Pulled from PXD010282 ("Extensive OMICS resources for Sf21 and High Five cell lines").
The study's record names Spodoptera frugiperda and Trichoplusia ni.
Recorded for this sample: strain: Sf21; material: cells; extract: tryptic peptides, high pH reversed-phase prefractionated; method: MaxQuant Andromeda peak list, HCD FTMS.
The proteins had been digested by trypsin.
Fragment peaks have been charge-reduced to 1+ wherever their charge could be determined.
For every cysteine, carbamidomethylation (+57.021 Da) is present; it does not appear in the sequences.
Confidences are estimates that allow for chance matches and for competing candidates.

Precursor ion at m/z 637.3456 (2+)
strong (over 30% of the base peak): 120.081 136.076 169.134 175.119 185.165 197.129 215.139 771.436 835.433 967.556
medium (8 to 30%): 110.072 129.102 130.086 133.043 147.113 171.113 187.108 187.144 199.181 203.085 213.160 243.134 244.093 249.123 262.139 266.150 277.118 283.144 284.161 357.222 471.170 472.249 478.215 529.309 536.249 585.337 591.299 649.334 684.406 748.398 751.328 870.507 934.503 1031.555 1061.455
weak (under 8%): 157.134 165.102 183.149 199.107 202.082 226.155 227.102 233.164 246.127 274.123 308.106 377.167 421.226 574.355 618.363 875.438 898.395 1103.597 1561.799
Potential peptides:
1. LEPVSVLDM(+15.99)VR | 0.99
PTMs: oxidation on M9
Formula: C55H96N14O18S
Error: +1.5 ppm
Residues the ladder does not order: L1-E2, M9-V10
Marked peaks:
y7+: 835.433
y7-CH4SO+: 771.436
a2+: 215.139
y9-CH4SO+: 967.556
y1+: 175.119
y5+: 649.334
y9+: 1031.555
b2+: 243.134
int PVS: 284.161
y8+: 934.503
y5-CH4SO+: 585.337
y8-CH4SO+: 870.507
y4+: 536.249
y3-CH4SO+: 357.222
y6+: 748.398
int PVS-H2O: 266.150
y6-CH4SO+: 684.406
y4-CH4SO+: 472.249
y3+: 421.226